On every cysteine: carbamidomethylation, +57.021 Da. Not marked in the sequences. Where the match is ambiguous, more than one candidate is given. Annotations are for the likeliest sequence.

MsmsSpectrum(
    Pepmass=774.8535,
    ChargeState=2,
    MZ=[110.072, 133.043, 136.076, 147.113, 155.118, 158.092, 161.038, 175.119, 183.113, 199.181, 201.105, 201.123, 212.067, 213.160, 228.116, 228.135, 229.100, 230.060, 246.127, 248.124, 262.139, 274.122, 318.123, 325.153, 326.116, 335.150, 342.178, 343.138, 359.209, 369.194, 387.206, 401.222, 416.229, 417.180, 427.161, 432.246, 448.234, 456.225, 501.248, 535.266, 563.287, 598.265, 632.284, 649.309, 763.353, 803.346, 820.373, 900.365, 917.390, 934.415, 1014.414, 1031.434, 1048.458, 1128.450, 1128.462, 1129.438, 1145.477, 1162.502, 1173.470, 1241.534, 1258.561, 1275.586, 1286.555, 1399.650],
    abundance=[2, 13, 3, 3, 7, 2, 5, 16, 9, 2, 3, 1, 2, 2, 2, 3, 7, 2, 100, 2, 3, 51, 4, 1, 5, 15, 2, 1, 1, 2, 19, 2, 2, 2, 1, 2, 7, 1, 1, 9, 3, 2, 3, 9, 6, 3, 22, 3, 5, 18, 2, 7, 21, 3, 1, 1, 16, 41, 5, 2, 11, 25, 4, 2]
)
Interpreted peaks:
* 175.12 = y1+
* 335.15 = y2+
* 448.23 = y3+
* 535.27 = y4+
* 649.31 = y5+
* 763.35 = y6+
* 820.37 = y7+
* 934.42 = y8+
* 1048.46 = y9+
* 1162.50 = y10+
* 1275.59 = y11+
* 274.12 = b2+
* 387.21 = b3+
* 501.25 = b4+
* 158.09 = y1-NH3+
* 318.12 = y2-NH3+
* 632.28 = y5-NH3+
* 803.35 = y7-NH3+
* 917.39 = y8-NH3+
* 1031.43 = y9-NH3+
* 1145.48 = y10-NH3+
* 1258.56 = y11-NH3+
* 369.19 = b3-H2O+
* 598.27 = b5-NH3+
* 133.04 = a1+
* 246.13 = a2+
* 359.21 = a3+
* 183.11 = int SL-H2O
* 201.12 = int SL
* 228.14 = int LN
* 342.18 = int LNN
* 343.14 = int NNN
Ranked matches:
1) CLLNNNGNNSLCR (0.99)
Modifications: only the fixed ones; Theoretical neutral mass: 1547.6933 Da; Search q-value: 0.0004

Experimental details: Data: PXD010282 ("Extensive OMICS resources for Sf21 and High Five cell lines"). Organisms in this study: Spodoptera frugiperda and Trichoplusia ni. Recorded for this sample: strain: Sf21; material: cells; extract: tryptic peptides, high pH reversed-phase prefractionated; method: MaxQuant Andromeda peak list, HCD FTMS. Proteins were proteolysed with trypsin. Fragment m/z values are singly charged equivalents where a charge could be assigned, and as recorded otherwise.